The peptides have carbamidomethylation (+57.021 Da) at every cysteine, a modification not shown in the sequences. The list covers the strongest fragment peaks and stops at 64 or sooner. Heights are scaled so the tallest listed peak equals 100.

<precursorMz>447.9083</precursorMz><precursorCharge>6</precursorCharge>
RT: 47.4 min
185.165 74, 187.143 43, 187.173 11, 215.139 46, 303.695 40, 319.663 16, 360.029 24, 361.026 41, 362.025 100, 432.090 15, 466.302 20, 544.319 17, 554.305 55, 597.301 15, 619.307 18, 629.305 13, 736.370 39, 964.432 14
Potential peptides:
* VIEIKIEGTEVTLHRPNDSKEM(+15.99)K: 0.60
* none of these: 0.40
Neutral mass: 2681.406 Da
Assignments: a2 185.165; y5^2 319.663; y10-CH4SO^2 597.301; y10^2 629.305; y12^2 736.370; y8 964.432

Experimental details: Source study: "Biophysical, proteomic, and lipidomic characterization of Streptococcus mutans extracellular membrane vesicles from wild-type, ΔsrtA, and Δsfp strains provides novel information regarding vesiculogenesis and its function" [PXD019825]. The sample is from Streptococcus mutans serotype C. Conditions of this sample: material: cytoplasmic membrane; medium: Terleckyj defined medium; genotype: srtA deletion. The protease used was trypsin. These spectra were measured on Q Exactive HF.